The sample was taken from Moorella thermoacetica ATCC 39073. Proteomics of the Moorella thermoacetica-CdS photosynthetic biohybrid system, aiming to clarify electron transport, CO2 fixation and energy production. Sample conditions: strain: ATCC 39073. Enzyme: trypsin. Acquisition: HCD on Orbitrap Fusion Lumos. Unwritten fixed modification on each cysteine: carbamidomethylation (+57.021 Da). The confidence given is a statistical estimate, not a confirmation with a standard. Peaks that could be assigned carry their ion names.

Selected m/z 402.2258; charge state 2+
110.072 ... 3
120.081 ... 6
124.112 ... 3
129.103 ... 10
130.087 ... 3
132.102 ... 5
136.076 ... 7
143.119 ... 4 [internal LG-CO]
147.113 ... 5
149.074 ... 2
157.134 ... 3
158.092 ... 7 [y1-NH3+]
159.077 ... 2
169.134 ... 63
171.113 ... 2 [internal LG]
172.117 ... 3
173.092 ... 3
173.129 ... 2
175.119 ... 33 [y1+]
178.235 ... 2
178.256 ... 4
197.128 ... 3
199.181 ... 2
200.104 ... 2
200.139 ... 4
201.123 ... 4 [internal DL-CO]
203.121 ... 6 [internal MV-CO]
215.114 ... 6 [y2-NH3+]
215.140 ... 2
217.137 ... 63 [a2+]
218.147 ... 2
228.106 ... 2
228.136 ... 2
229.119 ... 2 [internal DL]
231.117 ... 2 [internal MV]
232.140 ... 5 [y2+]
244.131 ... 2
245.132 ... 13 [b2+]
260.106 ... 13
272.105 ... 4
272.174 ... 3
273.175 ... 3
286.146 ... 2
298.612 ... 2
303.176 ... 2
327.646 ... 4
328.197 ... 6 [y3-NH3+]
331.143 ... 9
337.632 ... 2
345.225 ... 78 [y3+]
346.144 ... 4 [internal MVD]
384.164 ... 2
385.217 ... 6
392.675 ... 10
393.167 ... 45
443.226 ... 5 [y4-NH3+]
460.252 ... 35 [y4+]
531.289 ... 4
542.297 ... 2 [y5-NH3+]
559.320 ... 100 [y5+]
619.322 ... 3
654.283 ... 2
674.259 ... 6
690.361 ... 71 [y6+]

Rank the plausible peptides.
IMVDLGR
Est. probability: 0.99

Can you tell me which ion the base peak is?
m/z: 559.320 | Ion: y5+ | Description: the last 5 residues (VDLGR), charge 1+

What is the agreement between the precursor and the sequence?
Theoretical m/z = 402.2258, thus error = -0.1 ppm.

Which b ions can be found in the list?
b2.